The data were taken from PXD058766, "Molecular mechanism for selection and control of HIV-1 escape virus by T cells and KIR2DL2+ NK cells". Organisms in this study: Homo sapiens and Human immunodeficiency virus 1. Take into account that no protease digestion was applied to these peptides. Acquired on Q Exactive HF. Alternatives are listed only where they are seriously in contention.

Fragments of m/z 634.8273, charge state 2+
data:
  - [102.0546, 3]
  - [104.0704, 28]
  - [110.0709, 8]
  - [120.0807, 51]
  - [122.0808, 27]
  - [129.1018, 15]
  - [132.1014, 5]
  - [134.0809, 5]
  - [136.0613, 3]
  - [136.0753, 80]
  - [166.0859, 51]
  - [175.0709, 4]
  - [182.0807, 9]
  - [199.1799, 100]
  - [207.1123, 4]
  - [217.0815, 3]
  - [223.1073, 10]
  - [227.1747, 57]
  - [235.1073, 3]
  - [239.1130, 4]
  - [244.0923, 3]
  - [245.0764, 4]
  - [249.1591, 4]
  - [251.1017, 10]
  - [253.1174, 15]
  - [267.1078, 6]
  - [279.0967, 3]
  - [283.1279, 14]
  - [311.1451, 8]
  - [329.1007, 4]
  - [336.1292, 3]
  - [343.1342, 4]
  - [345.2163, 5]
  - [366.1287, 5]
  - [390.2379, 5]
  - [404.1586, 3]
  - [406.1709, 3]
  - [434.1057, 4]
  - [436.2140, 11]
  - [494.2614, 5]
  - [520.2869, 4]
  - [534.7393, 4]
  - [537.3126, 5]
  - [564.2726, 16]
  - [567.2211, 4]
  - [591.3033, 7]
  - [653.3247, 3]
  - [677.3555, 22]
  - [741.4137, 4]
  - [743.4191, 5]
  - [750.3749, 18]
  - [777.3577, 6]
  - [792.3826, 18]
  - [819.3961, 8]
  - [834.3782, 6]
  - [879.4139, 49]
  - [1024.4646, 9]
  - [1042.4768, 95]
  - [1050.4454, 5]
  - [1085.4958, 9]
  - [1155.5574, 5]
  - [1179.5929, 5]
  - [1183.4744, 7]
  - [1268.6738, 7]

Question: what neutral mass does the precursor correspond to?
1267.640 Da; that is (m/z − 1.00728) times 2.

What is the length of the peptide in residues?
11 amino acid residues.

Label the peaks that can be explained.
199.1799 = a2; 1042.4768 = y9; 136.0753 = imm Y; 227.1747 = b2; 879.4139 = y8; 677.3555 = y6; 792.3826 = y7; 564.2726 = y5; 436.2140 = y4; 223.1073 = YS-CO internal; 251.1017 = YS internal; 1024.4646 = y9-H2O; 1155.5574 = y10; 366.1287 = YSD internal; 390.2379 = b3; 175.0709 = y2-H2O

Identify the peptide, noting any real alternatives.
LLYSDLQRSSS
Reliability: very high, 99%
Also possible: none close

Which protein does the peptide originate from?
C-C chemokine receptor type 7 (CCR7, P32248, Homo sapiens), residues 194 to 204.

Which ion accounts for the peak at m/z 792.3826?
The peak at m/z 792.3826 is the ion y7, which here means the last 7 residues (DLQRSSS), charge 1+.

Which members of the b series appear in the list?
b2 and b3.

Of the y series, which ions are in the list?
y4, y5, y6, y7, y8, y9 and y10.